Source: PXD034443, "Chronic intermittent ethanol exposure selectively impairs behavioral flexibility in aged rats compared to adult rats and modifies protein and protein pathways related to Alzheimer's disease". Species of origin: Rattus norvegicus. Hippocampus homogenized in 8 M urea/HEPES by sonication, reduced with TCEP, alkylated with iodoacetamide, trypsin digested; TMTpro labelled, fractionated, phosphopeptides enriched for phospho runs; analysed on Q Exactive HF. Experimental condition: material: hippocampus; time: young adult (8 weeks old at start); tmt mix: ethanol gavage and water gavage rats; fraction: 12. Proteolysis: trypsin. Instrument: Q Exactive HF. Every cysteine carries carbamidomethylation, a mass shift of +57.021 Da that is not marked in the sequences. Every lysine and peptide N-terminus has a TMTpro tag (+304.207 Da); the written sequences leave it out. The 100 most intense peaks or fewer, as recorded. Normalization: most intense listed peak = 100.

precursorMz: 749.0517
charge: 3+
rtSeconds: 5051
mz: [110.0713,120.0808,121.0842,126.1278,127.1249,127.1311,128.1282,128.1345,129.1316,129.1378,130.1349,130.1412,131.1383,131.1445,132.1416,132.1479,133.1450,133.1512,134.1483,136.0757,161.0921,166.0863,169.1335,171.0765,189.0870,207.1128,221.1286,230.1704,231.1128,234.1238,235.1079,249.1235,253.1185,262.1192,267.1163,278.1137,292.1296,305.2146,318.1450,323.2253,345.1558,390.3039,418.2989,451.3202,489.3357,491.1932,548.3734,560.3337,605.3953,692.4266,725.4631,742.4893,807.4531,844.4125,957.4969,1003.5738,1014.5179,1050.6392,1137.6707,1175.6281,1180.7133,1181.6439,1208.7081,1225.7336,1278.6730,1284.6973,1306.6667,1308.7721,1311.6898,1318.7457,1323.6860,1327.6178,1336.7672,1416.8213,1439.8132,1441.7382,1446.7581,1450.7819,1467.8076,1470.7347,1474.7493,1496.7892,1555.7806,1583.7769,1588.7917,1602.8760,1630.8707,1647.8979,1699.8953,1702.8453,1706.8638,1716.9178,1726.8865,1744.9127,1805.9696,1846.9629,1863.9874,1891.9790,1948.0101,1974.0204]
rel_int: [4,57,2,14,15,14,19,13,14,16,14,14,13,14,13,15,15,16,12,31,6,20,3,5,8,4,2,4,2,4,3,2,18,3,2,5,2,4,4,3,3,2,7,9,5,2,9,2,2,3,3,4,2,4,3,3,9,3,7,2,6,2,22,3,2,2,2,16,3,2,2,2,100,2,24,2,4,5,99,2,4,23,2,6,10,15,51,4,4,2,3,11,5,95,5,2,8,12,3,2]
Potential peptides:
#1 IAPRPPNSAQMYNFTSF	99%
PTMs: only the fixed ones | Calculated monoisotopic mass: 2244.1322 Da | Mass error: +0.5 ppm | Intensity explained: 83% | Backbone bonds with an ion: 13 of 16 | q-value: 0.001 | Protein: Oxysterol-binding protein-related protein 1 (Osbpl1a, Q8K4M9) | Protein positions: 836-852 | Species: Rattus norvegicus | Measured neutral mass: 2244.133 Da | Peptide ends: one end was not made by the enzyme | Stretches of unproven order: P3-R4, P5-N7
Fragment ions: 1336.7672: b10, 1467.8076: b11, 1744.9127: b13, 120.0808: immonium F, 1630.8707: b12, 136.0757: immonium Y, 1439.8132: a11, 1208.7081: b9, 166.0863: y1, 128.1282: reporter ion, 253.1185: y2, 129.1378: reporter ion, 1308.7721: a10, 133.1512: reporter ion, 127.1249: reporter ion, 132.1479: reporter ion, 133.1450: reporter ion, 1602.8760: a12, 126.1278: reporter ion, 131.1445: reporter ion, 129.1316: reporter ion, 127.1311: reporter ion, 130.1412: reporter ion, 130.1349: reporter ion, 131.1383: reporter ion, 128.1345: reporter ion, 132.1416: reporter ion, 134.1483: reporter ion, 1891.9790: b14, 1716.9178: a13, 1863.9874: a14, 189.0870: TS internal, 418.2989: b1, 1137.6707: b8, 1180.7133: a9, 161.0921: TS-CO internal, 278.1137: YN internal, 171.0765: TS-H2O internal, 489.3357: b2, 1450.7819: b11-NH3, 305.2146: tag ion, 742.4893: b4, 234.1238: NF-CO internal, 725.4631: b4-NH3, 262.1192: NF internal, 235.1079: y2-H2O, 1050.6392: b7, 231.1128: FT-H2O internal, 390.3039: a1, 121.0842: immonium F iso1, 1318.7457: b10-H2O, 221.1286: FT-CO internal, 249.1235: FT internal, 560.3337: b8-H2O^2